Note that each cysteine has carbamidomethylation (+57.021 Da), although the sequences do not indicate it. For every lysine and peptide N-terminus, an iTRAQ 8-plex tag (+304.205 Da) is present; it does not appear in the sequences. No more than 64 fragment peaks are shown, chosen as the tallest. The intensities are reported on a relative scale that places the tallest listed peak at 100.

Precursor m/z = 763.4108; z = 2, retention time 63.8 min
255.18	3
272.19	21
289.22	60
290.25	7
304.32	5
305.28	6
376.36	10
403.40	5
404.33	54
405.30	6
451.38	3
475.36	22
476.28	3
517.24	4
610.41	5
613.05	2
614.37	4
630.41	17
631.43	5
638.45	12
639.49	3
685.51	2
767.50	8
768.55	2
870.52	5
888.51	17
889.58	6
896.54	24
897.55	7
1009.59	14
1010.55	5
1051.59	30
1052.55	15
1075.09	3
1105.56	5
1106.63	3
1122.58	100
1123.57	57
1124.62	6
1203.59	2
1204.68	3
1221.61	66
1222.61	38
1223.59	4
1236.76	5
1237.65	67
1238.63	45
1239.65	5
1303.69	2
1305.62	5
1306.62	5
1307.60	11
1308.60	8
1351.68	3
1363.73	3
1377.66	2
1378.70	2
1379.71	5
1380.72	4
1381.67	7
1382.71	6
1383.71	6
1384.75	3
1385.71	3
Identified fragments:
m/z 1122.58: y9
m/z 1237.65: b8
m/z 289.22: y2
m/z 1123.57: y9 M+1
m/z 404.33: b1 or y3
m/z 1238.63: b8 M+1
m/z 1051.59: y8
m/z 896.54: b5
m/z 475.36: b2
m/z 272.19: y2-17
m/z 888.51: y7
m/z 630.41: y5
m/z 1052.55: y8 M+1
m/z 1009.59: b6
m/z 638.45: b3
m/z 376.36: a1
m/z 767.50: b4
m/z 897.55: b5 M+1
m/z 889.58: y7 M+1
m/z 1105.56: y9-17
m/z 610.41: a3
m/z 1010.55: b6 M+1
m/z 870.52: y7-18
m/z 631.43: y5 M+1
m/z 517.24: y4
m/z 639.49: b3 M+1
m/z 476.28: b2 M+1
m/z 1351.68: b9
m/z 1106.63: y9-17 M+1
m/z 768.55: b4 M+1
Top hit: VAYEELLDNR [0.99]
Modifications: only the fixed ones
Precursor error: -1.3 ppm
Intensity explained: 72%
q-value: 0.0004
Residues whose order the peaks leave open: L7-D8

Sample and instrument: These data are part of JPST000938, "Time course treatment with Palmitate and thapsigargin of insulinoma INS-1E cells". Biological source: Rattus rattus. Sample conditions: material: INS-1E insulinoma cells; strain: INS-1E. The sample was digested using trypsin. Fragmentation by CID; spectra measured on LTQ Orbitrap Velos. Fragment tolerance: 0.5 m/z.